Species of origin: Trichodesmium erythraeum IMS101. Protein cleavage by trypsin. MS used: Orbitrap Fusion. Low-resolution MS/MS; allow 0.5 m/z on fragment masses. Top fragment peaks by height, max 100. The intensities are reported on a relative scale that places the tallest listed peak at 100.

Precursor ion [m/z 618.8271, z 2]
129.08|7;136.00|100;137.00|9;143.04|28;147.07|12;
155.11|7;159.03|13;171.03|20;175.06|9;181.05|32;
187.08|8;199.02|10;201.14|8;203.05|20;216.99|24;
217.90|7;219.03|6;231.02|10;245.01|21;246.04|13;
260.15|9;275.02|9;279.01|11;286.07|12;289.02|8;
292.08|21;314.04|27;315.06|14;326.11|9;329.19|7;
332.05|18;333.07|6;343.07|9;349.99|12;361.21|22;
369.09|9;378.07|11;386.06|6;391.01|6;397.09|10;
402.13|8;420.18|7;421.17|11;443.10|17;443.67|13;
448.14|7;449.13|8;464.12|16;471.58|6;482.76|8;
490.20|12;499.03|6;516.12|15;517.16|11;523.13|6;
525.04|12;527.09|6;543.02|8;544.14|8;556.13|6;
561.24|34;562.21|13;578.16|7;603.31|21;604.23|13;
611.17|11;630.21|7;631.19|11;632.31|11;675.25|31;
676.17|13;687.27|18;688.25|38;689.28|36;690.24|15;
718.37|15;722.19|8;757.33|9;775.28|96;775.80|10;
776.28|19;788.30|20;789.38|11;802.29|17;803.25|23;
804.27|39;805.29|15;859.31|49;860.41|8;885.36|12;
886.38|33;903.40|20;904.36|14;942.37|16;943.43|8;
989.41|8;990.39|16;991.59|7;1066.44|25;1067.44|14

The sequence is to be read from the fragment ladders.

With a charge of 2+, the precursor at m/z 618.8271 amounts to 1235.640 Da as a neutral molecule.

Reading from the C-terminal end, the y series starts at water plus a proton (19.018):
y1 147.07: +128.05 = K/Q
y2 260.15: +113.08 = L/I
y3 361.21: +101.06 = T
y4 490.20: +128.99 = E
y5 603.31: +113.11 = L/I
y6 718.37: +115.06 = D
y7 775.28: +56.91 = G
y8 903.40: +128.12 = K/Q
y9 1066.44: +163.04 = Y
Spacing between the final y ion and MH+: 170.21 = a gap (could be A + V, or G + L/I, in either order)

These steps get as far as <gap 170.21>Y(K/Q)GDLETL(K/Q), leaving the gaps open. L is written for L/I.

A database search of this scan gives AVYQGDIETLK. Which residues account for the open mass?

Gap 170.21 -> AV (170.106)
Calculated mass 1235.640 Da; observed 1235.640 Da.

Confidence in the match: very high
What each peak is:
129.08,y1-H2O
136.00,Y immonium
143.04,a2
147.07,y1
171.03,b2
260.15,y2
361.21,y3
490.20,y4
603.31,y5
718.37,y6
757.33,y7-H2O
775.28,y7
859.31,b8-NH3
860.41,b8-NH3 13C
885.36,y8-H2O
886.38,y8-NH3
903.40,y8
904.36,y8 13C
1066.44,y9
1067.44,y9 13C